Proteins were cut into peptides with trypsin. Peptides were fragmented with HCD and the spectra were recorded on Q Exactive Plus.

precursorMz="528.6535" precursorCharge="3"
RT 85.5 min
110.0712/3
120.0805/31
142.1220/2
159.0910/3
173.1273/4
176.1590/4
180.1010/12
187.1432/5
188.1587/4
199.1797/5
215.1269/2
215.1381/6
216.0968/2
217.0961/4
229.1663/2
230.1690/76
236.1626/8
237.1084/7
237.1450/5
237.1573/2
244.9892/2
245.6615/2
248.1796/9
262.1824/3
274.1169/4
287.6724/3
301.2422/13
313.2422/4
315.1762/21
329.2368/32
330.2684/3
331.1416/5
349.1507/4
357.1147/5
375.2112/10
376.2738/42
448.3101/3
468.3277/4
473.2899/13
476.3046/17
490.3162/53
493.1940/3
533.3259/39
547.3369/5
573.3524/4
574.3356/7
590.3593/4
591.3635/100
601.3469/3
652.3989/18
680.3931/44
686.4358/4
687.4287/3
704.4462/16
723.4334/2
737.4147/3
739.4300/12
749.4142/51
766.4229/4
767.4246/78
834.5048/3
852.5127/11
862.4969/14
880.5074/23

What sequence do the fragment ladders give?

The uncharged mass of the precursor at m/z 528.6535 (3+) is 1582.939 Da.

For the y series, read from the C-terminus and start from water plus a proton (19.018):
y1 376.2738: +357.2560 = K(+229.16)
y2 490.3162: +114.0424 = N
y3 591.3635: +101.0473 = T
y4 704.4462: +113.0827 = L/I
End of the y ladder to MH+: 879.50 = residues not identified by this step

In the b series, reading runs from the N-terminus and begins at a proton (1.007):
b1 329.2368: +328.2295 = V with the terminal +229.16
b2 476.3046: +147.0678 = F
b3 533.3259: +57.0213 = G
b4 680.3931: +147.0672 = F
b5 767.4246: +87.0315 = S
b6 880.5074: +113.0828 = L/I

(+229.16)-VFGFSLITNK(+229.16), calculated mass 1582.949 Da, is the peptide that was matched. The steps do not tell L from I, so the letters chosen there are not shown by the ladders.

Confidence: very high
Peaks accounted for:
m/z 376.27: y_1
m/z 490.32: y_2
m/z 245.66: y_2++
m/z 591.36: y_3
m/z 704.45: y_4
m/z 329.24: b_1
m/z 476.30: b_2
m/z 533.33: b_3
m/z 680.39: b_4
m/z 767.42: b_5
m/z 880.51: b_6
m/z 473.29: y_2-NH3
m/z 573.35: y_3-H2O
m/z 574.34: y_3-NH3
m/z 287.67: y_3-NH3++
m/z 686.44: y_4-H2O
m/z 749.41: b_5-H2O
m/z 862.50: b_6-H2O
m/z 301.24: a_1
m/z 448.31: a_2
m/z 652.40: a_4
m/z 739.43: a_5
m/z 852.51: a_6
m/z 187.14: int(IT-CO)
m/z 215.14: int(IT)
m/z 216.10: int(TN)
m/z 120.08: imm F
m/z 230.17: tag ion